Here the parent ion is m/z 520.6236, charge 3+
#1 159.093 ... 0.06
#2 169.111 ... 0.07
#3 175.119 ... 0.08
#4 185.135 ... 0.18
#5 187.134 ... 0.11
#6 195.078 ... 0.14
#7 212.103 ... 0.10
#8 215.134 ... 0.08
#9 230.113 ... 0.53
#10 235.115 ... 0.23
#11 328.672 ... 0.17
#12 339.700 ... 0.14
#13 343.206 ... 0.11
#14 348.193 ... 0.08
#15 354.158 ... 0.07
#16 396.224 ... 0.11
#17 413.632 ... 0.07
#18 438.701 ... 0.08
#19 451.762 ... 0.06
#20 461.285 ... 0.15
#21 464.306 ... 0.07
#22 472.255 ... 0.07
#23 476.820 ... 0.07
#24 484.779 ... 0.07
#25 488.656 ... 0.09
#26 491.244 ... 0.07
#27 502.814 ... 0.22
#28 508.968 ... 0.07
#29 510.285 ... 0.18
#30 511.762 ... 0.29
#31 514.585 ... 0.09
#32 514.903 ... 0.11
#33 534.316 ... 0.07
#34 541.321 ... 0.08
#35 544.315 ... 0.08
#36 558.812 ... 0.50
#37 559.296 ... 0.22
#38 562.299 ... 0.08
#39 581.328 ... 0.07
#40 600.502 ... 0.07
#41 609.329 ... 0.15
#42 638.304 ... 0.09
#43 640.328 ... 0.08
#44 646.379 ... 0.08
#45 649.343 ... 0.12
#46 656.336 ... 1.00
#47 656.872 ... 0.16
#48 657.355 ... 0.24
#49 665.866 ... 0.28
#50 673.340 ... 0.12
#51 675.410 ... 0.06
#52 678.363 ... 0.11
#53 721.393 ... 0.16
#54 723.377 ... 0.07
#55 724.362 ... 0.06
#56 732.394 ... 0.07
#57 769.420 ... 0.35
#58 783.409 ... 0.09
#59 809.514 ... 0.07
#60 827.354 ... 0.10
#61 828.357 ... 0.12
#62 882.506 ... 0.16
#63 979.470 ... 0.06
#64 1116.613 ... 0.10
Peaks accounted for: 175.119: y(1) | 212.103: b(2)-H2O | 230.113: b(2) | 328.672: y(6)^2 | 343.206: y(3) | 396.224: b(7)^2 | 461.285: int PHLL | 472.255: y(4) | 510.285: y(9)^2 | 558.812: y(10)^2 | 609.329: b(11)^2 | 656.336: y(6) | 656.872: y(12)-H2O^2 | 678.363: b(6) | 721.393: y(13)-NH3^2 | 769.420: y(7) | 882.506: y(8) | 1116.613: y(10)
Match: TQLTPHLLPSEAPR
Estimated confidence: 99%
Other possibilities: none found
Mods: none
Calculated monoisotopic mass: 1558.8467 Da
Share of listed intensity explained: 46%
Bonds covered: 9 of 13
Protein match: CW-type Zinc Finger protein (TGME49_221200, S8GJC2)
Residues: 492-505
Residues the ladder does not order: T1-Q2, L3-T4, P9-S10, A12-P13

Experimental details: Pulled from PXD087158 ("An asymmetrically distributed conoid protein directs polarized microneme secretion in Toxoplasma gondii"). The sample analysed here came from Toxoplasma gondii ME49. Recorded for this sample: extract: streptavidin enrichment of biotinylated proteins, in-gel tryptic digest. Enzyme used for proteolysis: trypsin.